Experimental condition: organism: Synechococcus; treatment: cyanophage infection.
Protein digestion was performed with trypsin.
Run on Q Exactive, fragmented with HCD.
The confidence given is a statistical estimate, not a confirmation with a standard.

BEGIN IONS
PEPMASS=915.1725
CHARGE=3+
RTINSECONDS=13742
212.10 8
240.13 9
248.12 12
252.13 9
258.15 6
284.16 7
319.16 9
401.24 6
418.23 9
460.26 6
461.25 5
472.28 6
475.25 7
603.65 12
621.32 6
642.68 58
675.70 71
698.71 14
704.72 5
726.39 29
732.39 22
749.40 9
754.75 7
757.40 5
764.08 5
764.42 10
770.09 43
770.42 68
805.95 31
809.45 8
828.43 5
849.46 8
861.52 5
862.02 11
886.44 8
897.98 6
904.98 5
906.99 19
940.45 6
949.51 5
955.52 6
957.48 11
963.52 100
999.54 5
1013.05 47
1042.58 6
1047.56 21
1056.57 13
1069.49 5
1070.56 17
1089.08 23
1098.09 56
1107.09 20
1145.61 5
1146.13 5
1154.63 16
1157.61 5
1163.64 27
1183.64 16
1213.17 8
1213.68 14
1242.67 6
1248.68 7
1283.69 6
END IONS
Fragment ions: y(3) +SAA = 248.12, y(4) +A = 319.16, y(5) +V = 418.23, b(4) = 460.26, b(7) +PEA = 757.40, b(8) +E = 886.44, b(9) +A = 957.48, b(10) +I = 1070.56, b(11) +L = 1183.64, b(14)(2+) +KDA = 749.40, b(15)(2+) +I = 805.95, b(16)(2+) +S = 849.46, b(18)(2+) +EV = 963.52, b(19)(2+) +V = 1013.05, b(20)(2+) +S = 1056.57, b(21)(2+) +T = 1107.09, b(22)(2+) +L = 1163.64, b(23)(2+) +V = 1213.17, b(24)(2+) +A = 1248.68, b(9)-NH3 = 940.45, b(17)-H2O(2+) = 904.98, b(20)-H2O(2+) = 1047.56, b(21)-H2O(2+) = 1098.09, b(22)-H2O(2+) = 1154.63, b(25)-NH3(2+) = 1283.69, VAS-H2O internal = 240.13, VAS internal = 258.15, VSTL internal = 401.24, b(23)(2+) 13C = 1213.68
Suggested sequence: KLMSPEAEAILKDAISEVVSTLVASAA, 90%
Mods: none | Formula: C120H207N29O41S | Calculated monoisotopic mass: 2742.4725 Da | Mass error: +8.4 ppm | Share of listed intensity explained: 50% | Bonds covered: 16 of 26 | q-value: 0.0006 | Observed mass: 2742.496 Da